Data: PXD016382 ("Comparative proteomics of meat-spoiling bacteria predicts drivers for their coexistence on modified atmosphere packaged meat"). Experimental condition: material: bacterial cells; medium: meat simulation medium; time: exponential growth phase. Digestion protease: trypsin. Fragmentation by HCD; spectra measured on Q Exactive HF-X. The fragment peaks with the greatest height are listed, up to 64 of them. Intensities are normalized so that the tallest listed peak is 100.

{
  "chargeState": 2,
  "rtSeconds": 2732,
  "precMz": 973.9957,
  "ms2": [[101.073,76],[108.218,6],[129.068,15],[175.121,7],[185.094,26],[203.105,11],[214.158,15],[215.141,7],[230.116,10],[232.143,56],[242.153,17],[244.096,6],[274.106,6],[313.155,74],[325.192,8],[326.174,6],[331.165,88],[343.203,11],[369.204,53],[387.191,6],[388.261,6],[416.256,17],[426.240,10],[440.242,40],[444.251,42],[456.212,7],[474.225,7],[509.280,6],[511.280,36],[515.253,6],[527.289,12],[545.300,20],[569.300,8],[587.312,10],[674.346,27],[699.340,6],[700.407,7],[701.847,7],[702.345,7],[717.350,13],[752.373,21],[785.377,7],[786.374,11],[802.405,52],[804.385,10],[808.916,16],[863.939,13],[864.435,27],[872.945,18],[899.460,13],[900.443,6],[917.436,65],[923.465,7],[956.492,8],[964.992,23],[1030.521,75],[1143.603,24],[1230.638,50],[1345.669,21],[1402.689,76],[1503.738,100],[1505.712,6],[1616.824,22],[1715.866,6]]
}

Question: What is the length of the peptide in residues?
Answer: It has 18 residues.

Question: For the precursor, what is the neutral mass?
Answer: By the relation M = (m/z − 1.00728) × 2, M is 1945.977 Da.

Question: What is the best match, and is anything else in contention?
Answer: TTQITGDSIIDQYAAHGR
Assignment confidence: 0.99
Other contenders: none

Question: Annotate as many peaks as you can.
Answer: 1503.738 y14 | 331.165 b3 | 101.073 Q immonium | 1402.689 y13 | 1030.521 y9 | 313.155 b3-H2O | 917.436 y8 | 232.143 y2 | 369.204 y3 | 802.405 y7 | 1230.638 y11 | 444.251 b4 | 440.242 y4 | 511.280 y5 | 864.435 y16-NH3++ | 674.346 y6 | 185.094 b2-H2O | 1143.603 y10 | 964.992 prec-H2O++ | 1616.824 y15 | 752.373 y14++ | 1345.669 y12 | 545.300 b5 | 872.945 y16++ | 416.256 a4 | 242.153 QI internal | 808.916 y15++ | 214.158 QI-CO internal | 863.939 y16-H2O++ | 899.460 b9-H2O | 717.350 b7 | 527.289 b5-H2O | 786.374 b8-H2O | 203.105 b2 | 343.203 TQI internal | 230.116 TQ internal | 804.385 b8 | 426.240 b4-H2O | 325.192 TQI-H2O internal | 175.121 y1 | 923.465 y17++ | 785.377 y7-NH3 | 702.345 y13++ isotope | 701.847 y13++ | 215.141 IT internal | 699.340 b7-H2O | 274.106 TGD internal | 244.096 DQ internal | 387.191 ITGD internal | 900.443 b9-NH3

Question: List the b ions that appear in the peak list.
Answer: b2, b3, b4, b5, b7 and b8.

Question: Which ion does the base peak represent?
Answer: The ion observed at m/z 1503.738 is y14. It represents the last 14 residues (TGDSIIDQYAAHGR), charge 1+.